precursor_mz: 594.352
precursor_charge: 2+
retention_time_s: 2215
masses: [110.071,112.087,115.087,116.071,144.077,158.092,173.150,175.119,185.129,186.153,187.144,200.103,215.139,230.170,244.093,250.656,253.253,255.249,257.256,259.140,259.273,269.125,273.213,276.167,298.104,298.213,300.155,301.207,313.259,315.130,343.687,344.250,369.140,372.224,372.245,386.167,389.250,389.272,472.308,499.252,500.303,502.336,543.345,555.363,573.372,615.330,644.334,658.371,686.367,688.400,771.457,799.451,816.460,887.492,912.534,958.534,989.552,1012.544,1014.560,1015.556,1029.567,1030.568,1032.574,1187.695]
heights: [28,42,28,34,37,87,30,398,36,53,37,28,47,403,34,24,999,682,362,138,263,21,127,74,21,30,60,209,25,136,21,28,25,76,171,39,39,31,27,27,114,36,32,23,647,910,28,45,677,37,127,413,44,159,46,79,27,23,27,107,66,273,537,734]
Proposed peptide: [TMT6plex]-AAQDALLTR
Chance of being right: 99%
Modified residues: a TMT 6/10/11-plex tag on the N-terminus
Chemical formula: C48[13C]4H91N14[15N]O16
Calculated monoisotopic mass: 1186.6873 Da
Bond coverage: 8 of 8
Observed mass: 1186.689 Da
Labelled peaks:
immonium R-NH3 112.087
y1-NH3 158.092
y1 175.119
internal AL 185.129
internal LT-CO 187.144
internal AQ 200.103
internal LT 215.139
cleaved tag 230.170
internal QD 244.093
y2-NH3 259.140
a1 273.213
y2 276.167
internal ALL 298.213
internal DAL 300.155
b1 301.207
internal AQD 315.130
a2 344.250
y3-NH3 372.224
b2 372.245
internal AQDA 386.167
y3 389.250
a3 472.308
b3 500.303
y4 502.336
y5-H2O 555.363
y5 573.372
b4 615.330
a5 658.371
b5 686.367
y6 688.400
a6 771.457
b6 799.451
y7 816.460
y8 887.492
b7 912.534
precursor 1187.695

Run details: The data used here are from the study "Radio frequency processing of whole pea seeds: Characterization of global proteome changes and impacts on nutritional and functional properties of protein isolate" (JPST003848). Biological source: Lathyrus oleraceus subsp. oleraceus. Sample details: material: seed protein isolate. The enzyme used for digestion was trypsin. Acquisition instrument: Q Exactive.